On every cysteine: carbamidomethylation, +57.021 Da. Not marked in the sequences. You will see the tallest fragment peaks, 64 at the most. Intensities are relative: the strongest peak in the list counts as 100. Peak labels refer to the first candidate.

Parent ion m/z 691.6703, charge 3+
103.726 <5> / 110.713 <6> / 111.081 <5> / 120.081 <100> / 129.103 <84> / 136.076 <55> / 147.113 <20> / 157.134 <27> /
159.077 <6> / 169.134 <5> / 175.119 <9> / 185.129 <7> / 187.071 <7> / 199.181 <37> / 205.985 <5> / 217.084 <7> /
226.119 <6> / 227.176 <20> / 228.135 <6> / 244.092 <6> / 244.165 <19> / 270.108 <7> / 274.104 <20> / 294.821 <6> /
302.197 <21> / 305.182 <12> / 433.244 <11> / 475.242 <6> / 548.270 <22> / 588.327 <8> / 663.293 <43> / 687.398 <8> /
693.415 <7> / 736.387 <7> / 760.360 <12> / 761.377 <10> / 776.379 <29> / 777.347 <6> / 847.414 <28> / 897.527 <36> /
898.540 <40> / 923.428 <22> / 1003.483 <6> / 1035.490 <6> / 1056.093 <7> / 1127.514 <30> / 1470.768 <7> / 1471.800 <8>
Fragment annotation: y1+ at 147.113, y3+ at 305.182, y4+ at 433.244, y5+ at 548.270, y6+ at 663.293, y7+ at 776.379, y8+ at 847.414, b8+ at 760.360, b9+ at 923.428, b11+ at 1127.514, y1-H2O+ at 129.103, int AL-CO at 157.134, int GT at 159.077, int AL at 185.129, int GVA at 228.135, int DQ at 244.092, int PGD at 270.108, imm F at 120.081, imm Y at 136.076
Proposed peptide: KPGDFGTGYFGVALDDQSAK
P(correct): 99%
Backbone bonds with an ion: 10 of 19 | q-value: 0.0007 | Protein match: Protein fucoxanthin chlorophyll a/c protein (Lhcf17, B7GC99) | Residues: 147-166 | Species: Phaeodactylum tricornutum | Observed mass: 2071.989 Da | Order not fixed by the main ion series: K1-G8, F10-G11, S18-A19

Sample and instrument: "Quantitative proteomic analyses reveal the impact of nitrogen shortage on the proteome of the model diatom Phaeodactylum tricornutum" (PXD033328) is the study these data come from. The analysed material came from Phaeodactylum tricornutum. Recorded for this sample: strain: Pt1 CCMP2561; material: cells; time: 7 days. enzyme=trypsin. MS2 spectra: HCD, acquired on Q Exactive HF.